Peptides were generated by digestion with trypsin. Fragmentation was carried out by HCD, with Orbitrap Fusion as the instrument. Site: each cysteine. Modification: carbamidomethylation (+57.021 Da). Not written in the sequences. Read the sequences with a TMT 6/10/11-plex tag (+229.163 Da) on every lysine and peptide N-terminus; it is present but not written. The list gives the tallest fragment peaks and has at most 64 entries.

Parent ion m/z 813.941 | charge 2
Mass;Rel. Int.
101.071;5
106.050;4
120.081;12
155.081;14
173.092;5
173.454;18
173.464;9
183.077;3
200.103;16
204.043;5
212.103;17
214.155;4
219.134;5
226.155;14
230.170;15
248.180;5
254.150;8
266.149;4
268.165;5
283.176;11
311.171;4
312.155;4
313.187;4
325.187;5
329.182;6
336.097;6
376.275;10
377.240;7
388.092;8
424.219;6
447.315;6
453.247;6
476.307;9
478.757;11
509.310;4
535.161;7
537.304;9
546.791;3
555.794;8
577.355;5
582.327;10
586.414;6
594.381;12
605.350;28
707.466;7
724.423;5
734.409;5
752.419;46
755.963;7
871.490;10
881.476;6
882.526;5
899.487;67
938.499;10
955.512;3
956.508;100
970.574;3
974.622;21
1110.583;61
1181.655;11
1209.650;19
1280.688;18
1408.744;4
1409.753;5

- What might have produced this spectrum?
  * FVEFFGPGVAQLS (prob. 0.99)

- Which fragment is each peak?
  y1 at 106.050, y2 at 219.134, b1 at 377.240, b2 at 476.307, b3 at 605.350, b4 at 752.419, b5 at 899.487, b6 at 956.508, b8 at 1110.583, b9 at 1209.650, b10 at 1280.688, b11 at 1408.744, y3-H2O at 329.182, b4-H2O at 734.409, b5-H2O at 881.476, b6-H2O at 938.499, a3 at 577.355, a4 at 724.423, a5 at 871.490, a9 at 1181.655, int. GP at 155.081, int. AQ at 200.103, int. GPG at 212.103, int. PGV at 254.150, int. GPGV at 311.171, int. AQL at 313.187, int. PGVA at 325.187, int. PGVAQ at 453.247, imm. Q at 101.071, imm. F at 120.081, tag ion at 230.170, b11 isotope at 1409.753

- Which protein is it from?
  Cytoplasmic aconitate hydratase (ACO1, P21399), residues 277 to 289.

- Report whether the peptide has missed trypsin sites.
  No missed cleavages.